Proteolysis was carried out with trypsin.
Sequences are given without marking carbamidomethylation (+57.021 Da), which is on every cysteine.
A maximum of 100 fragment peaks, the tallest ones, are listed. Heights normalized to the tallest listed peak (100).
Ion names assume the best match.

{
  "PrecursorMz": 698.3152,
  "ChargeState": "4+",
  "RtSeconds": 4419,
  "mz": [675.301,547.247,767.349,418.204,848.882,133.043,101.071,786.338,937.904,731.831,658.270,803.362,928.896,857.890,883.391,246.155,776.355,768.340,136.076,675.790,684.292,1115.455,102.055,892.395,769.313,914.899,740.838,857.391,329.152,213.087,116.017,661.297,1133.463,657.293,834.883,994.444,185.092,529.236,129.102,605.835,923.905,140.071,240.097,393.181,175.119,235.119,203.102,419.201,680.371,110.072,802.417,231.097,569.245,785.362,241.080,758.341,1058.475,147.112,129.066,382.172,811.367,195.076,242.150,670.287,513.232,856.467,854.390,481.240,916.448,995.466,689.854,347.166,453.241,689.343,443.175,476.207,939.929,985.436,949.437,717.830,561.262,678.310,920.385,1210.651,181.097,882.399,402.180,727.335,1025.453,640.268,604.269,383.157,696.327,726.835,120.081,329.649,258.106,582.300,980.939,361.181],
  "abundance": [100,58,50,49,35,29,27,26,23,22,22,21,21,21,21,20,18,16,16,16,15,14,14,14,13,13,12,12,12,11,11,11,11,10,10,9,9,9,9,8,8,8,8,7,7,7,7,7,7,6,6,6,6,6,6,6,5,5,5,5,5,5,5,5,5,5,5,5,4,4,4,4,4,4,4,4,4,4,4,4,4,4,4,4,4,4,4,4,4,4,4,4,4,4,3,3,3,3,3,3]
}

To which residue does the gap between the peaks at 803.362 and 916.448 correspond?
Observed difference: 113.086. Matching residue: leucine or isoleucine (L/I). Residue mass: 113.084.

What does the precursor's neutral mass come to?
Evaluating 4 × (m/z − 1.00728) gives 2789.232 Da.

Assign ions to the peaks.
{"immonium Q": 101.07, "a1": 102.06, "immonium H": 110.07, "immonium C(cam)": 133.04, "immonium Y": 136.08, "y3++": 181.10, "a2": 203.10, "b2-H2O": 213.09, "b2": 231.10, "int. PH": 235.12, "int. QE-H2O": 240.10, "int. LQ": 242.15, "y2": 246.16, "int. QE": 258.11, "y6-H2O++": 329.15, "y3": 361.18, "y7-H2O++": 393.18, "y7++": 402.18, "y4": 418.20, "b4-H2O": 443.18, "y5-H2O": 529.24, "y5": 547.25, "int. PHLAY": 582.30, "y6-H2O": 657.29, "y6-NH3": 658.27, "y6": 675.30, "b12-NH3++": 675.79, "b12++": 684.29, "y18+++": 696.33, "b13-H2O++": 731.83, "b13++": 740.84, "b14-H2O++": 767.35, "b14++": 776.36, "y7-H2O": 785.36, "y7-NH3": 786.34, "y7": 803.36, "b15-H2O++": 848.88, "b15++": 857.89, "y8": 916.45, "b16-H2O++": 928.90, "b16++": 937.90, "b17-H2O++": 985.44, "b17++": 994.44, "b18++": 1058.48, "b10-H2O": 1115.46, "b10": 1133.46}

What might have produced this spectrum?
ETETQDRGSEPHLAYCLQQEGDRA
Probability: 0.99

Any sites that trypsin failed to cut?
Yes; the enzyme missed 2, after R7 and R23.

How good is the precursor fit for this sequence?
Calculated m/z 698.3151 implies an error of +0.2 ppm.

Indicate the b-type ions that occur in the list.
b2, b10, b12, b13, b14, b15, b16, b17 and b18.